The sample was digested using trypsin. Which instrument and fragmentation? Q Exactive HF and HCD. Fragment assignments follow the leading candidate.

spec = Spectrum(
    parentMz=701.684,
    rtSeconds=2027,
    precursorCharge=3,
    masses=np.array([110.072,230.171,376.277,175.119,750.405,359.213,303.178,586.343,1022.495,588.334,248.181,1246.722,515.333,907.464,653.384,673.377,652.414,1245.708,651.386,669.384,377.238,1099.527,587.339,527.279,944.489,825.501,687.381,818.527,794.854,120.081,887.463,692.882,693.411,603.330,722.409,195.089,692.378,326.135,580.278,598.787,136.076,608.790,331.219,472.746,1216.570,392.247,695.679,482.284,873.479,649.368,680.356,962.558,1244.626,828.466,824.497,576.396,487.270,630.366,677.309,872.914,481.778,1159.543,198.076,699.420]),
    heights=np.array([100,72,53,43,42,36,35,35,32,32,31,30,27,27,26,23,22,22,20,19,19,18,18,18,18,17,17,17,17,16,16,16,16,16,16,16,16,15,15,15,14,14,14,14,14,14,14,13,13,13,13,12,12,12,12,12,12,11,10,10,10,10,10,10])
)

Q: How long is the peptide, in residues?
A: The peptide has 15 residues.

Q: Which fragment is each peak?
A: 175.119 -> y1 +R | 515.333 -> y4 +QLV | 630.366 -> y5 +D | 907.464 -> y7 +NY | 1022.495 -> y8 +D | 1159.543 -> y9 +H | 580.278 -> y9^2+ | 1216.570 -> y10 +G | 608.790 -> y10^2+ | 872.914 -> y14^2+ | 359.213 -> b1 +[+229.1629]-E | 603.330 -> b3 +PF | 750.405 -> b4 +F | 887.463 -> b5 +H | 944.489 -> b6 +G | 472.746 -> b6^2+ | 598.787 -> b8^2+ +HD | 794.854 -> b11^2+ +NYD | 331.219 -> a1 | 722.409 -> a4 | 695.679 -> precursor-18^3+ | 195.089 -> internal-HG | 110.072 -> H immonium | 120.081 -> F immonium | 136.076 -> Y immonium | 230.171 -> tag ion

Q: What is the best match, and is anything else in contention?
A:
1. [+229.1629]-EPFFHGHDNYDQLVR - 99%
Likely co-fragmented peptide: [+229.1629]-EQVLETVK[+229.1629], 2+, precursor 702.43. Ions: 376.277 -> y1 | 487.270 -> b2 | 576.396 -> y3 | 586.343 -> b3 | 699.420 -> b4 | 828.466 -> b5